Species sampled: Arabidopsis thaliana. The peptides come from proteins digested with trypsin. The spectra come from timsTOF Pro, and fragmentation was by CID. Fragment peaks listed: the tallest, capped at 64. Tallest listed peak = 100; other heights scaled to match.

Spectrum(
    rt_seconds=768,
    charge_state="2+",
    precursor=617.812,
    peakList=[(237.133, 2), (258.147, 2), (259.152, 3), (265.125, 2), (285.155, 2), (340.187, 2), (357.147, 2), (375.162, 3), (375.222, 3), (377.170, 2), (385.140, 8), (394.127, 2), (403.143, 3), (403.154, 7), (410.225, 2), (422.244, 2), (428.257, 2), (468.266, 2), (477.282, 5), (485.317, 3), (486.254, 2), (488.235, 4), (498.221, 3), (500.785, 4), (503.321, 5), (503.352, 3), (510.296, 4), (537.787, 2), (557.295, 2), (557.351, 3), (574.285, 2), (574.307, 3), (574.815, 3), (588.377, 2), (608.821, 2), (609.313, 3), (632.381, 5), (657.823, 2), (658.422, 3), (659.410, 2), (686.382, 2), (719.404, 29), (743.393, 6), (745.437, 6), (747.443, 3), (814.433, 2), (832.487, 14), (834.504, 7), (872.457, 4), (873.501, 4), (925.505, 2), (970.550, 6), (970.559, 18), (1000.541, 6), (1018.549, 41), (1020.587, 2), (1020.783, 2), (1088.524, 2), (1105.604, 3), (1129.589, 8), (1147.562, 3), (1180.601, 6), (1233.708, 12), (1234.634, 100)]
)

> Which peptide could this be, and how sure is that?
* SEGEISEKVEK: 99%

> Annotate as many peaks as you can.
258.147: y2-H2O
375.222: y3
385.140: b4-H2O
403.143: b4
485.317: y4-H2O
486.254: internal EKVE
498.221: b5-H2O
503.321: y4
574.285: y10 2+
719.404: y6
832.487: y7
1000.541: y9-H2O
1018.549: y9
1088.524: b10
1129.589: y10-H2O
1147.562: y10

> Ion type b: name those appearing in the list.
b4 and b10.

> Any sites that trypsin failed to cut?
After K8; 1 in total.

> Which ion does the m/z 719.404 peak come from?
The identity of the m/z 719.404 peak is y6: the last 6 residues (SEKVEK), charge 1+.

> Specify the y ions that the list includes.
y3, y4, y6, y7, y9 and y10.